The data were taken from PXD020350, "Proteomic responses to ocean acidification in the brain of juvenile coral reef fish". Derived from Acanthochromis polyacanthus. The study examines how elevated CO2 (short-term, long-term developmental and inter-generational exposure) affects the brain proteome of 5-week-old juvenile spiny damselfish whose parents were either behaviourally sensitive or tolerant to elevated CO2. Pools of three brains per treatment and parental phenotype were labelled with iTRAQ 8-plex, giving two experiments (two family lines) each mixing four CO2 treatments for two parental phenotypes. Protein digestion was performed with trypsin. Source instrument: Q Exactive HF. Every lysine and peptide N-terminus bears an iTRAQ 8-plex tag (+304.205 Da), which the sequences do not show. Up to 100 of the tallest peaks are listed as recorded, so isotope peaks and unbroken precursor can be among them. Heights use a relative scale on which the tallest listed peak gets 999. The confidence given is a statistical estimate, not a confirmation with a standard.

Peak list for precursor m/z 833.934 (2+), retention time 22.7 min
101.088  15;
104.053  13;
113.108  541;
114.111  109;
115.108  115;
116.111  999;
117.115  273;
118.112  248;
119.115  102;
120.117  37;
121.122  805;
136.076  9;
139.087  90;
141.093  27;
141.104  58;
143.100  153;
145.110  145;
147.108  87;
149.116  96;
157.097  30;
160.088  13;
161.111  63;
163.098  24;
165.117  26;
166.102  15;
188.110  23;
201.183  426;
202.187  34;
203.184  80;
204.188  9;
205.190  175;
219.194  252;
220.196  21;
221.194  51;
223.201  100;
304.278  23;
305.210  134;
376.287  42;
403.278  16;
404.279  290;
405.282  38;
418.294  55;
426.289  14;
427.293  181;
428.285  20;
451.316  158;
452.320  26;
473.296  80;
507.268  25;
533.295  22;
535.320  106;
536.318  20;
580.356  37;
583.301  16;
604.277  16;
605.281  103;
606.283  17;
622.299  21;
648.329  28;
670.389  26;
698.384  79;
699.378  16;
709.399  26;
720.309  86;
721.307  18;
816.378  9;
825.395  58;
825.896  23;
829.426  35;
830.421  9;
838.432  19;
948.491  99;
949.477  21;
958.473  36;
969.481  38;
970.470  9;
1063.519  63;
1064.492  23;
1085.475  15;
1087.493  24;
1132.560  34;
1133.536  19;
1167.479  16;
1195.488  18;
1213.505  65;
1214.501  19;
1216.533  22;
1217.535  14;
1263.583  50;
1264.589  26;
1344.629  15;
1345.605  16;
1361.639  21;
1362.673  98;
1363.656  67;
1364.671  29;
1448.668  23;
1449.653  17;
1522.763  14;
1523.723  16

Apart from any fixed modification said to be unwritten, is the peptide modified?
No, none to report.

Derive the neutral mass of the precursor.
1665.853 Da. Working: subtract the proton mass 1.00728 from the m/z, then multiply by 2.

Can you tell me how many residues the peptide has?
Its length is 8 residues.

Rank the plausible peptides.
VMYMEEEK (99%)

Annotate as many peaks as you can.
imm M: 104.053
tag reporter: 113.108
tag reporter: 114.111
tag reporter: 115.108
tag reporter: 116.111
tag reporter: 117.115
tag reporter: 118.112
tag reporter: 119.115
tag reporter: 120.117
tag reporter: 121.122
imm Y: 136.076
whole tag: 305.210
a1: 376.287
b1: 404.279
b1 13C: 405.282
y1: 451.316
y1 13C: 452.320
b2: 535.320
b2 13C: 536.318
y2: 580.356
a3: 670.389
b3: 698.384
y3: 709.399
b4: 829.426
y4: 838.432
b5: 958.473
y5: 969.481
b6: 1087.493
y6: 1132.560
b7: 1216.533
b7 13C: 1217.535
y7: 1263.583
y7 13C: 1264.589

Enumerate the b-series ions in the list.
b1, b2, b3, b4, b5, b6 and b7.